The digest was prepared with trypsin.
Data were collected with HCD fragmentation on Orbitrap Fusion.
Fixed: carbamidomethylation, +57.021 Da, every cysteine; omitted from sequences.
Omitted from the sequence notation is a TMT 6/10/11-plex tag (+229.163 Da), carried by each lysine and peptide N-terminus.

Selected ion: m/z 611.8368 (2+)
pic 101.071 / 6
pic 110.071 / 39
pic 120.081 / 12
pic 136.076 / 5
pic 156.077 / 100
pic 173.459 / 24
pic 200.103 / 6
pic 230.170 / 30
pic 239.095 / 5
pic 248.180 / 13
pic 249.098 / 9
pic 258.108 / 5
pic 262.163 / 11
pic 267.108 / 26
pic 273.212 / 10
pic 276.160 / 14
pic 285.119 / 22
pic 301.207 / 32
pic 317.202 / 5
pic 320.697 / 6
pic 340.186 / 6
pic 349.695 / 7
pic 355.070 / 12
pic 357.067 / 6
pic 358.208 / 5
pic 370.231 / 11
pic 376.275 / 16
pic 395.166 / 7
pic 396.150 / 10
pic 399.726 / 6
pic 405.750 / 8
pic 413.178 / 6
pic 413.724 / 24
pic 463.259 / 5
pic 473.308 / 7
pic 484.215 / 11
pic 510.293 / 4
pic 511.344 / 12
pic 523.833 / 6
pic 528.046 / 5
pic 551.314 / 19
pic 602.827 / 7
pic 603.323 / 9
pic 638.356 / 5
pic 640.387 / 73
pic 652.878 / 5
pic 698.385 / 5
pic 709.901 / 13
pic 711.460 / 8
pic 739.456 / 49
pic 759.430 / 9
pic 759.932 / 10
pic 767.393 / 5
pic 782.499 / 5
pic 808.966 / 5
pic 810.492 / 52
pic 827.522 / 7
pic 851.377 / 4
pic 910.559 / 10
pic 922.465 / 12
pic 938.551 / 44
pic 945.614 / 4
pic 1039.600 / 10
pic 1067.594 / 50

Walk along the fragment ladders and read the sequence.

For the precursor at m/z 611.8368 in charge state 2+, the neutral mass is 1221.659 Da.

We read the y series from the C-terminus, starting from water plus a proton (19.018):
y1 156.077: +137.059 = H
y2 285.119: +129.042 = E
y3 413.178: +128.059 = Q
y4 484.215: +71.037 = A
y 922.465: +438.250 = a stretch of undetermined residues
Last y ion to MH+: 300.20 = A with the terminal +229.16

We read the b series from the N-terminus, starting from a proton (1.007):
b1 301.207: +300.200 = A with the terminal +229.16
b3 511.344: +210.137 = a gap consistent with L/I + P
b4 640.387: +129.043 = E
b5 739.456: +99.069 = V
b6 810.492: +71.036 = A
b7 938.551: +128.059 = Q
b8 1067.594: +129.043 = E
Subtracting water and the last b ion from MH+: 137.06 = H

These steps get as far as A[210.137]EVAQEH, leaving the gaps open.

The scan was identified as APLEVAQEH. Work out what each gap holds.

PL weighs 210.137, for the gap of 210.137.
Peptide mass: 1221.656 Da (calculated).

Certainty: 0.99
Fragment ions: y1 (156.08), b4 (640.39), b6 (810.49), b8 (1067.59), b5 (739.46), b7 (938.55), imm H (110.07), b1 (301.21), cleaved tag (230.17), y2-H2O (267.11), y2 (285.12), y8 (922.47), b3 (511.34), y4 (484.22), y3-NH3 (396.15), a1 (273.21), a7 (910.56), a8 (1039.60), precursor-NH3²⁺ (603.32), a5 (711.46), y3-H2O (395.17), precursor-H2O²⁺ (602.83), PLE internal (340.19), y3 (413.18), AQ internal (200.10), imm Q (101.07), a6 (782.50), QE internal (258.11), PLEVA internal (510.29)